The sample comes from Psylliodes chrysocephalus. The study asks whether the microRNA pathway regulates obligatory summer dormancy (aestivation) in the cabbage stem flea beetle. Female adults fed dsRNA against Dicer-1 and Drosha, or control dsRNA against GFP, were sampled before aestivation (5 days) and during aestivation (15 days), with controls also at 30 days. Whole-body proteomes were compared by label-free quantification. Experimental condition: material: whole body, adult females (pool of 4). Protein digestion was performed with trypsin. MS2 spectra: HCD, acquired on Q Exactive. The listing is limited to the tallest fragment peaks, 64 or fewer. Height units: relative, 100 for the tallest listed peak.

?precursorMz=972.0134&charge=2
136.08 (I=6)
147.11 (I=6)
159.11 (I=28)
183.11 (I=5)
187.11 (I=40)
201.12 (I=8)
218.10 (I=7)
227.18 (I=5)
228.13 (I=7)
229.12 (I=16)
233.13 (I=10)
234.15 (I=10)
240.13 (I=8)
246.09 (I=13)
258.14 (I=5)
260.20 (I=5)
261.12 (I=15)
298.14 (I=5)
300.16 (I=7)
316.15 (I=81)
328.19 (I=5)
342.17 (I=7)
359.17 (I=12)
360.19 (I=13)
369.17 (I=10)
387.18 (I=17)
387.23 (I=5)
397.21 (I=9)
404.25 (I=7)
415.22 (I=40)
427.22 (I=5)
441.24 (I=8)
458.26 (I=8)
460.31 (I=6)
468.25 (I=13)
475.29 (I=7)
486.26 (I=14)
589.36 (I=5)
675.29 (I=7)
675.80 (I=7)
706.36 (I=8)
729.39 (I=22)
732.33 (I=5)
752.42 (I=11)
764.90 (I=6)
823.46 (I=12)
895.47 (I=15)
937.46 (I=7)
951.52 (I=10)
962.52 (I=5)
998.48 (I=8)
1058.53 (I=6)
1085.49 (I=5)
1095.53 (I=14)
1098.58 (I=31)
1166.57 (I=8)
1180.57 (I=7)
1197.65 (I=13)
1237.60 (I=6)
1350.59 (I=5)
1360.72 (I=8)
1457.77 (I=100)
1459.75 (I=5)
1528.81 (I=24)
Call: SVEVAPYVFQAYESILK
Assignment confidence: 0.99
Other contenders: none found
PTMs: none
Elemental formula: C92H139N19O27
Theoretical neutral mass: 1942.0088 Da
Precursor mass error: +1.8 ppm
Matched intensity: 72%
Backbone bonds with an ion: 14 of 16
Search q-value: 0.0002
Source protein: AP complex subunit beta (PSYICH_LOCUS10008, A0A9P0D5F0)
Precursor neutral mass: 1942.012 Da
Order not fixed by the main ion series: S1-V2, S14-I15
Ions assigned: 147.11: y1; 260.20: y2; 460.31: y4; 589.36: y5; 752.42: y6; 823.46: y7; 951.52: y8; 1098.58: y9; 1197.65: y10; 1360.72: y11; 1457.77: y12; 729.39: y12++; 1528.81: y13; 764.90: y13++; 187.11: b2; 316.15: b3; 415.22: b4; 486.26: b5; 298.14: b3-H2O; 397.21: b4-H2O; 468.25: b5-H2O; 159.11: a2; 458.26: a5; 183.11: internal SI-H2O; 201.12: internal SI; 227.18: internal IL; 229.12: internal VE; 233.13: internal PY-CO; 261.12: internal PY; 300.16: internal EVA; 328.19: internal VEV; 360.19: internal PYV; 706.36: internal PYVFQA; 136.08: immonium Y